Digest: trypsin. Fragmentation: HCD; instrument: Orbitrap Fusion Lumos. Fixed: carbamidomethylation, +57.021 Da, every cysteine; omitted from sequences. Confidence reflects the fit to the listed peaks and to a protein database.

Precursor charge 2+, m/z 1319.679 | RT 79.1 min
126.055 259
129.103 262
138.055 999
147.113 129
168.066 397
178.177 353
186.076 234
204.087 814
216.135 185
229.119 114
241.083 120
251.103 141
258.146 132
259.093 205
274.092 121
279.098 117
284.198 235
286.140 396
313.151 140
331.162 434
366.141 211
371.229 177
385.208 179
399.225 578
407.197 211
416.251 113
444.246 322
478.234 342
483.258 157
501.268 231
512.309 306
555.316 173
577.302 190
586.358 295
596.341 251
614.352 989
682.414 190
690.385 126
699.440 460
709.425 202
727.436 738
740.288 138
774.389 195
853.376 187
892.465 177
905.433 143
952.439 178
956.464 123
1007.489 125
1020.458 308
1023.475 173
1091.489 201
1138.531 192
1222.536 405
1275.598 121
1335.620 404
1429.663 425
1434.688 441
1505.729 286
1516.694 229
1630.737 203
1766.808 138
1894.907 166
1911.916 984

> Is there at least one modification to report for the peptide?
No.

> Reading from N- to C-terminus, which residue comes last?
Lysine, symbol K.

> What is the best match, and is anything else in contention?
{"SKDIGLIPAINSPGHMDAMLVAMEK": 0.99}

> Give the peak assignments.
| m/z | ion |
|---|---|
| 147.113 | y1 |
| 407.197 | y3 |
| 478.234 | y4 |
| 577.302 | y5 |
| 690.385 | y6 |
| 892.465 | y8 |
| 1007.489 | y9 |
| 1138.531 | y10 |
| 1275.598 | y11 |
| 1429.663 | y13 |
| 1516.694 | y14 |
| 1630.737 | y15 |
| 1911.916 | y18 |
| 956.464 | y18^2+ |
| 216.135 | b2 |
| 331.162 | b3 |
| 444.246 | b4 |
| 501.268 | b5 |
| 614.352 | b6 |
| 727.436 | b7 |
| 129.103 | y1-18 |
| 258.146 | y2-18 |
| 313.151 | b3-18 |
| 483.258 | b5-18 |
| 596.341 | b6-18 |
| 709.425 | b7-18 |
| 416.251 | a4 |
| 586.358 | a6 |
| 699.440 | a7 |
| 229.119 | DI internal |
| 284.198 | IGL internal |
| 286.140 | DIG internal |
| 399.225 | DIGL internal |

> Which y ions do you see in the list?
y1, y3, y4, y5, y6, y8, y9, y10, y11, y13, y14, y15 and y18.

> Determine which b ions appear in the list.
b2, b3, b4, b5, b6 and b7.

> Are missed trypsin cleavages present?
1, located after K2.

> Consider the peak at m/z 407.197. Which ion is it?
The ion observed at m/z 407.197 is y3. It represents the last 3 residues (MEK), charge 1+.